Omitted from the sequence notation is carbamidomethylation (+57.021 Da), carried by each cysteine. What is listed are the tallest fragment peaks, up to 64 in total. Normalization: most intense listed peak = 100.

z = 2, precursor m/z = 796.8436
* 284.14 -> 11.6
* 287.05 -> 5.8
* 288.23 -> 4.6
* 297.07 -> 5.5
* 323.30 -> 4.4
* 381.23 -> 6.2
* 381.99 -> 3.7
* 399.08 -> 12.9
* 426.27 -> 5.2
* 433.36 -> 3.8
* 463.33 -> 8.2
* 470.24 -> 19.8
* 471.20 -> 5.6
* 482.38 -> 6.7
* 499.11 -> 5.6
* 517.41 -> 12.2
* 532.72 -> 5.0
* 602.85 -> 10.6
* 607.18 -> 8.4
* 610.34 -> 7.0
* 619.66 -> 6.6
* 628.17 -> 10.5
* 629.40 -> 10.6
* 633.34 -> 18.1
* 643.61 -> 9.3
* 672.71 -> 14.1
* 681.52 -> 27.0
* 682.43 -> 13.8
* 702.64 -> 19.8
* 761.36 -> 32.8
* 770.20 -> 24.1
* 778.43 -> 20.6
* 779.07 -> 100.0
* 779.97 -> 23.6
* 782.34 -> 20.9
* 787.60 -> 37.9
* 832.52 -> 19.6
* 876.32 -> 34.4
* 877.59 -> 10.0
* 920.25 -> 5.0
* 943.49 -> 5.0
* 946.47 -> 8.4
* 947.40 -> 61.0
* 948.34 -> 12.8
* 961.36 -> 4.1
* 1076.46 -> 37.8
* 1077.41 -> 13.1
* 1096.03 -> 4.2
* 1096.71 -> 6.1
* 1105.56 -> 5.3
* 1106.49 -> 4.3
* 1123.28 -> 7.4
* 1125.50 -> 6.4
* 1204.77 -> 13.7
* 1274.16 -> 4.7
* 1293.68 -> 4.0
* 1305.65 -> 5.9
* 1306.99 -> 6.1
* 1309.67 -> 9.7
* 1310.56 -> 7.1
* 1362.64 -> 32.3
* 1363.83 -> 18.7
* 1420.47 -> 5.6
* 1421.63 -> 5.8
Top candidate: TEGTQEADQYADEK[Label:13C(6)15N(2)]
Estimated confidence: near certain
Could also be: nothing close
Mods: a heavy SILAC label on K14 | Elemental formula: C58[13C]6H97N15[15N]2O30 | Calculated monoisotopic mass: 1591.6729 Da | Intensity explained: 49% | From protein: A-kinase anchor protein 12 (AKAP12, Q02952) | Protein positions: 1261-1274 | Neutral mass: 1591.673 Da
Annotation:
* 284.14 -> 11.6 y2+
* 287.05 -> 5.8 ?
* 288.23 -> 4.6 ?
* 297.07 -> 5.5 ?
* 323.30 -> 4.4 ?
* 381.23 -> 6.2 y3-H2O+
* 381.99 -> 3.7 ?
* 399.08 -> 12.9 y3+
* 426.27 -> 5.2 ?
* 433.36 -> 3.8 ?
* 463.33 -> 8.2 ?
* 470.24 -> 19.8 y4+
* 471.20 -> 5.6 y4+ iso1
* 482.38 -> 6.7 ?
* 499.11 -> 5.6 b5-H2O+
* 517.41 -> 12.2 b5+
* 532.72 -> 5.0 ?
* 602.85 -> 10.6 y10++
* 607.18 -> 8.4 ?
* 610.34 -> 7.0 ?
* 619.66 -> 6.6 ?
* 628.17 -> 10.5 b6-H2O+
* 629.40 -> 10.6 ?
* 633.34 -> 18.1 y5+
* 643.61 -> 9.3 ?
* 672.71 -> 14.1 ?
* 681.52 -> 27.0 ?
* 682.43 -> 13.8 ?
* 702.64 -> 19.8 ?
* 761.36 -> 32.8 y6+
* 770.20 -> 24.1 ?
* 778.43 -> 20.6 ?
* 779.07 -> 100.0 ?
* 779.97 -> 23.6 ?
* 782.34 -> 20.9 ?
* 787.60 -> 37.9 precursor-H2O++
* 832.52 -> 19.6 ?
* 876.32 -> 34.4 y7+
* 877.59 -> 10.0 ?
* 920.25 -> 5.0 ?
* 943.49 -> 5.0 b9-NH3+
* 946.47 -> 8.4 ?
* 947.40 -> 61.0 y8+
* 948.34 -> 12.8 y8+ iso1
* 961.36 -> 4.1 ?
* 1076.46 -> 37.8 y9+
* 1077.41 -> 13.1 y9+ iso1
* 1096.03 -> 4.2 ?
* 1096.71 -> 6.1 ?
* 1105.56 -> 5.3 b10-H2O+
* 1106.49 -> 4.3 ?
* 1123.28 -> 7.4 ?
* 1125.50 -> 6.4 ?
* 1204.77 -> 13.7 ?
* 1274.16 -> 4.7 ?
* 1293.68 -> 4.0 ?
* 1305.65 -> 5.9 y11+
* 1306.99 -> 6.1 ?
* 1309.67 -> 9.7 b12+
* 1310.56 -> 7.1 b12+ iso1
* 1362.64 -> 32.3 y12+
* 1363.83 -> 18.7 y12+ iso1
* 1420.47 -> 5.6 b13-H2O+
* 1421.63 -> 5.8 b13-NH3+

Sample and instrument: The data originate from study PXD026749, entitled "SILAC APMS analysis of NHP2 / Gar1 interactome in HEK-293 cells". Sample source (organism): Homo sapiens. Sample conditions: strain: HEK293 Flp-In T-REx; material: GFP-Trap immunoprecipitate from whole-cell extract; treatment: doxycycline induction of GFP-tagged bait; time: 3 h induction; extract: SDS-PAGE gel slices, in-gel trypsin digest; mixed silac conditions: parental control cells (light), GFP-NHP2 (medium), GFP-GAR1 (heavy). The peptides come from proteins digested with trypsin. Acquisition was done on LTQ Orbitrap Elite. Expect fragment mass errors of up to 0.5 m/z.